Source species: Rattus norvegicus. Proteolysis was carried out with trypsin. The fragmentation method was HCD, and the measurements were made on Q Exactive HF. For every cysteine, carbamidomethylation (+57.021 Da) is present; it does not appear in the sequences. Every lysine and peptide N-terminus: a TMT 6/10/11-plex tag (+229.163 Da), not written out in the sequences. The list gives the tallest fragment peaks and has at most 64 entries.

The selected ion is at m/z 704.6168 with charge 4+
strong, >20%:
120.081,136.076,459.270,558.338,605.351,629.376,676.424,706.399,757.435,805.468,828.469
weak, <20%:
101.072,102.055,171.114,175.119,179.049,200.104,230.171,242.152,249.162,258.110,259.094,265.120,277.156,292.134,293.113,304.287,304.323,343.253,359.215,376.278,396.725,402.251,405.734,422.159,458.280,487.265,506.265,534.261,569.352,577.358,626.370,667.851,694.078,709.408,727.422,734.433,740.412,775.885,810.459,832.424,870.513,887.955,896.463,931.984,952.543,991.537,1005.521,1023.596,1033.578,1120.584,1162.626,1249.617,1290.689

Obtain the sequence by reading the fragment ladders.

Precursor m/z = 704.6168, charge = 4+, neutral mass = 2814.438 Da.

y-ion series, C-terminus onward, starting at 19.018 (water plus a proton):
y1 175.119: +156.101 = R
y3 402.251: +227.132 = a gap that could be A + R, or L/I + N, or Q + V
y4 459.270: +57.019 = G
y5 558.338: +99.068 = V
y6 629.376: +71.038 = A
y7 757.435: +128.059 = Q
y8 870.513: +113.078 = L/I
y9 1033.578: +163.065 = Y
y10 1162.626: +129.048 = E
y? 1290.689: +128.063 = a gap that could be Q, or A + G
The whole peptide (MH+) lies 1524.76 above the last y ion, matching a gap, left open

In the b series, reading runs from the N-terminus and begins at a proton (1.007):
b1 343.253: +342.246 = L/I with the terminal +229.16
b3 569.352: +226.099 = a gap that could be E + P
b4 626.370: +57.018 = G
b5 727.422: +101.052 = T
b6 828.469: +101.047 = T
b7 991.537: +163.068 = Y
b8 1120.584: +129.047 = E
b9 1249.617: +129.033 = E

Between the cleavages of b 1249.617 and y 1290.689, by the precursor mass: 276.15 = a gap that could be L/I + Y

Partial sequence: L<gap 226.099>GTTYEE<gap 276.15><gap 128.063>EYLQAVG<gap 227.132>R. Any L could be I.

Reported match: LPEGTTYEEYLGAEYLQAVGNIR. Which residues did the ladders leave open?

Gap 226.099 -> PE (226.095)
Gap 276.15 -> YL (276.147)
Gap 128.063 -> GA (128.059)
Gap 227.132 -> NI (227.127)
The peptide's calculated mass is 2814.428 Da.

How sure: 99%
Ion assignments: 175.119 y1, 402.251 y3, 459.270 y4, 558.338 y5, 629.376 y6, 757.435 y7, 870.513 y8, 1033.578 y9, 1162.626 y10, 1290.689 y12, 343.253 b1, 569.352 b3, 626.370 b4, 727.422 b5, 828.469 b6, 991.537 b7, 1120.584 b8, 1249.617 b9, 740.412 y7-NH3, 709.408 b5-H2O, 810.459 b6-H2O, 171.114 internal LG, 200.104 internal QA, 242.152 internal LQ, 249.162 internal YL-CO, 258.110 internal GAE, 259.094 internal EE, 265.120 internal TY, 277.156 internal YL, 293.113 internal YE, 422.159 internal YEE, 534.261 internal EYLQ, 101.072 immonium Q, 102.055 immonium E, 136.076 immonium Y, 230.171 tag ion